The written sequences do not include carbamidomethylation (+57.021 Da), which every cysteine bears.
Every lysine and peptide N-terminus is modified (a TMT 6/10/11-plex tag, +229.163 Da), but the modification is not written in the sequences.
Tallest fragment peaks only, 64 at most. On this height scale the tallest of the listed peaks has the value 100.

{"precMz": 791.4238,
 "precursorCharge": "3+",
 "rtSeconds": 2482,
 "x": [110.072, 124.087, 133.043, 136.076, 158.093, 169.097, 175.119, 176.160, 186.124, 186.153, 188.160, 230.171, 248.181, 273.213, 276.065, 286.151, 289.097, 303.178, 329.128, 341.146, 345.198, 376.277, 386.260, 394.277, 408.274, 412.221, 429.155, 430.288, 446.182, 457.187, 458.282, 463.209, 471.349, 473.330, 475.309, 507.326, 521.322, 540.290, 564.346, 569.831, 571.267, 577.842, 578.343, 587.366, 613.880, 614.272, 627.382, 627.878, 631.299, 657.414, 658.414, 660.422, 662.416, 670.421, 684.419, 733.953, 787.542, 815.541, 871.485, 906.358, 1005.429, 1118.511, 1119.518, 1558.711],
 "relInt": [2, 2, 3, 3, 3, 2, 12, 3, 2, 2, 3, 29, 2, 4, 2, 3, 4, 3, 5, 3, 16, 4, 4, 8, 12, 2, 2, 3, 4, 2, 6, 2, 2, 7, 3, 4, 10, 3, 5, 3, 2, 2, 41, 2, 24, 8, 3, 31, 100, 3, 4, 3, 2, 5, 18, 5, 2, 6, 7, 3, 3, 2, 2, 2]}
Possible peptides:
* DLKPENVLVCDPACQR, 99%
Precursor mass error: +4.3 ppm
Explained intensity: 75%
Bond coverage: 12 of 15
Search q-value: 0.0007
Organism: Mus musculus
Neutral mass: 2371.250 Da
Residues the ladder does not order: P4-E5, C10-D11, P12-A13
Assigned peaks: y5 at 631.299, b6(2+) at 578.343, b7(2+) at 627.878, whole tag at 230.171, b8(2+) at 684.419, b1 at 345.198, b3(2+) at 408.274, y1 at 175.119, b5(2+) at 521.322, y5-17 at 614.272, b11(2+) at 871.485, b3 at 815.541, b2 at 458.282, b9(2+) at 733.953, internal PAC at 329.128, y3-17 at 446.182, internal CQ at 289.097, y8 at 1005.429, y7 at 906.358, imm C(cam) at 133.043, b6-17(2+) at 569.831, a2 at 430.288, internal PEN at 341.146, y2 at 303.178, y1-17 at 158.093, y2-17 at 286.151, internal PACQ at 457.187, y9 isotope at 1119.518, internal CD at 276.065, y9 at 1118.511, internal PA at 169.097, y3 at 463.209, a3 at 787.542, internal LK at 471.349

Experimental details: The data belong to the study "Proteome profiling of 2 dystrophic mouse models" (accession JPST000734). Organism(s): Mus musculus. Sample conditions: strain: C57BL/6 background; material: tibialis anterior muscle; health: mixed: healthy and Duchenne muscular dystrophy models; time: 80 weeks of age; multiplexed genotypes: wild type, mdx, mdx52 (3 mice each); fraction: IEF fraction 43. Digestion protease: trypsin. Spectra were recorded on Q Exactive using HCD fragmentation.